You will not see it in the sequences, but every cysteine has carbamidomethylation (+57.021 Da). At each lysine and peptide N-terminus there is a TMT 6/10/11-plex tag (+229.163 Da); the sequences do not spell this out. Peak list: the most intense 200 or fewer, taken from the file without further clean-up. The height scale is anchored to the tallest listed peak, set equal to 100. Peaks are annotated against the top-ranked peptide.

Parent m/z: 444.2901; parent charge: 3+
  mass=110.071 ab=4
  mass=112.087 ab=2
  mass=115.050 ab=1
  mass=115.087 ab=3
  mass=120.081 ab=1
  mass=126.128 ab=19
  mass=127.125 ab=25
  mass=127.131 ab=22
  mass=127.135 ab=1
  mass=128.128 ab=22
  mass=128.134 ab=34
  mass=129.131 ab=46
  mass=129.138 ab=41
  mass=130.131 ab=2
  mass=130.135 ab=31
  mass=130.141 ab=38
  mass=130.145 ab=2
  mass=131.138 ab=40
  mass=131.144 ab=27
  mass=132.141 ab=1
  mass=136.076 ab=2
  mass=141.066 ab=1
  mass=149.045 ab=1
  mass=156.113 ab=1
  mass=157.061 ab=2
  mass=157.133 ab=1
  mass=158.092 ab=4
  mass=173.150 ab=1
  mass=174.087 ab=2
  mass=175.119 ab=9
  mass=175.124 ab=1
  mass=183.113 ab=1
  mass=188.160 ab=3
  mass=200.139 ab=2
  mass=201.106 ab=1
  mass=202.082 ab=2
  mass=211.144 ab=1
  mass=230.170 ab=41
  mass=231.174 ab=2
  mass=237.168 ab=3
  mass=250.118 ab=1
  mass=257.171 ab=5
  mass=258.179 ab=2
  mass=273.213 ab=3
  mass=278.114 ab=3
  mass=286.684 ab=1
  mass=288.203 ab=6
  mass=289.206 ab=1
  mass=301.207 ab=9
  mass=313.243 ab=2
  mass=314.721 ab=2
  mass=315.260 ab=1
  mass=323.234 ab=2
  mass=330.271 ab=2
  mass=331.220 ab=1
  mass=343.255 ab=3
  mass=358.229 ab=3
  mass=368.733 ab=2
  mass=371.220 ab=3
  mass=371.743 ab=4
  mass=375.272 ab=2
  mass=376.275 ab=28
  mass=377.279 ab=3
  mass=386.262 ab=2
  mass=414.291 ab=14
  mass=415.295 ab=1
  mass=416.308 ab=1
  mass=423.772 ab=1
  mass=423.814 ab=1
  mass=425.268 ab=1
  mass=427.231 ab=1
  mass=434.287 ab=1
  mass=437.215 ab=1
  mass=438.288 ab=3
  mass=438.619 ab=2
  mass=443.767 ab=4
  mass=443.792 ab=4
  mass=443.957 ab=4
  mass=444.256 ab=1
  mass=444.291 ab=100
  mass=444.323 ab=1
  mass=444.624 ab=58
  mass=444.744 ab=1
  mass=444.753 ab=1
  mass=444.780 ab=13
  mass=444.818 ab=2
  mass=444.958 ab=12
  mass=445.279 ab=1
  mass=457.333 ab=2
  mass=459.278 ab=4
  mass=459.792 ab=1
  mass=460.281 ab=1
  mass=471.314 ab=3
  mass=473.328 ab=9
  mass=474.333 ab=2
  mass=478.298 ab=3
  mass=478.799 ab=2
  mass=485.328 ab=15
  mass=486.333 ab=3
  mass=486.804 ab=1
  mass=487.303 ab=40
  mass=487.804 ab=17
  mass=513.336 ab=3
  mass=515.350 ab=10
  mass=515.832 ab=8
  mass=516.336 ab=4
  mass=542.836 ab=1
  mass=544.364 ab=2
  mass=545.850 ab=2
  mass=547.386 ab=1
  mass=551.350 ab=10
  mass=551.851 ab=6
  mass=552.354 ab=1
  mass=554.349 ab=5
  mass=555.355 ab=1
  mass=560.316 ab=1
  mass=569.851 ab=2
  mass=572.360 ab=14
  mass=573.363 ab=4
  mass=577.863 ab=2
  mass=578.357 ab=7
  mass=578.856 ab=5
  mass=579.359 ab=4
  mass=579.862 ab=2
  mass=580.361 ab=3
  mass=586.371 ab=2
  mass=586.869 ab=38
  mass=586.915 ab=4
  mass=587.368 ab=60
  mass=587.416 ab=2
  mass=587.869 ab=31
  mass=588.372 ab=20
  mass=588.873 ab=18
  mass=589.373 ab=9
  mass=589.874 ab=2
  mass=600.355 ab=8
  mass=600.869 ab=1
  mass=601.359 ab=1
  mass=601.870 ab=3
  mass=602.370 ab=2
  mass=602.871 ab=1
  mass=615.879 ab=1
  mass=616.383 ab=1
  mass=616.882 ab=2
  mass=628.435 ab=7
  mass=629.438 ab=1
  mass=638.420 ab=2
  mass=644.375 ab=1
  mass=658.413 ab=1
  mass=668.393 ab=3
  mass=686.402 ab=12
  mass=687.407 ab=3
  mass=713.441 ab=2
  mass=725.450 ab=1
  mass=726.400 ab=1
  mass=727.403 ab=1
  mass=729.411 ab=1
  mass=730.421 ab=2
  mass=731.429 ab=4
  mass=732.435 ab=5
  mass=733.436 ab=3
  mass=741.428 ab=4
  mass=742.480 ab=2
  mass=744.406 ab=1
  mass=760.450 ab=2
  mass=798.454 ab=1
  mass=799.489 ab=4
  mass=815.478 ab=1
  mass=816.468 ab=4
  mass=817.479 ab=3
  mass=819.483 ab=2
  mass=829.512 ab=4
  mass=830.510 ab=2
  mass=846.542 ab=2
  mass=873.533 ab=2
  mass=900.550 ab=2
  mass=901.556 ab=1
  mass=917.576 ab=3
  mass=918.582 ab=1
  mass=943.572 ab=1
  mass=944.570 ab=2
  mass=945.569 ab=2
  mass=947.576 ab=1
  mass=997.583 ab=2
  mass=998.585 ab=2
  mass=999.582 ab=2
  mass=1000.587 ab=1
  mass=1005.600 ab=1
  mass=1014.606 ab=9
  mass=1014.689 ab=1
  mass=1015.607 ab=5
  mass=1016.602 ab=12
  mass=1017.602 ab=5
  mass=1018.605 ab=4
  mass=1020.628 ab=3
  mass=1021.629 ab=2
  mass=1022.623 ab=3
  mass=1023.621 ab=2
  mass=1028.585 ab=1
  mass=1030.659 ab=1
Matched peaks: 112.087: imm. R-NH3; 126.128: reporter ion; 127.125: reporter ion; 127.131: reporter ion; 127.135: reporter ion; 128.128: reporter ion; 128.134: reporter ion; 129.131: reporter ion; 129.138: reporter ion; 130.131: reporter ion; 130.135: reporter ion; 130.141: reporter ion; 130.145: reporter ion; 131.138: reporter ion; 131.144: reporter ion; 132.141: reporter ion 13C; 230.170: whole tag; 231.174: whole tag 13C; 258.179: y2-NH3 2+; 273.213: a1; 301.207: b1; 314.721: y3-NH3 2+; 323.234: y3 2+; 371.743: y4-NH3 2+; 376.275: y1; 377.279: y1 13C; 414.291: b2; 415.295: b2 13C; 423.772: y5 2+; 438.288: parent-H2O 3+; 438.619: parent-H2O 3+ 13C; 444.291: parent 3+; 444.624: parent 3+ 13C; 457.333: a3; 478.298: b7 2+; 478.799: b7 2+ 13C; 485.328: b3; 486.333: b3 13C; 515.350: y2-NH3; 515.832: y7 2+; 516.336: y7 2+ 13C; 544.364: a4; 554.349: b4-H2O; 555.355: b4-H2O 13C; 572.360: b4; 573.363: b4 13C; 628.435: y3-NH3; 629.438: y3-NH3 13C; 658.413: a5; 668.393: b5-H2O; 686.402: b5; 687.407: b5 13C; 742.480: y4-NH3; 799.489: b6; 829.512: y5-NH3; 830.510: y5-NH3 13C; 846.542: y5; 900.550: y6-NH3; 901.556: y6-NH3 13C; 917.576: y6; 918.582: y6 13C; 1030.659: y7
Putative peptide: ALASNLRK
Probability correct: 99%
Molecular formula: C53[13C]8H109N15[15N]2O15
Calculated mass: 1329.8498 Da
Precursor mass error: -1.0 ppm
Cleavages seen: 7 of 7
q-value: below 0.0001
Protein: Aldehyde dehydrogenase, dimeric NADP-preferring (Aldh3a1, P47739)
Protein positions: 47-54
Taxon: Mus musculus
Neutral mass: 1329.848 Da
Order not fixed by the main ion series: none

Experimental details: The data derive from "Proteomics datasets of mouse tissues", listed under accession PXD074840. The specimen is from Mus musculus. The sample: strain: C57BL/6N; sex: male and female mixed in TMT set. Protein cleavage by trypsin. How were the spectra acquired? On Orbitrap Exploris 240, using HCD.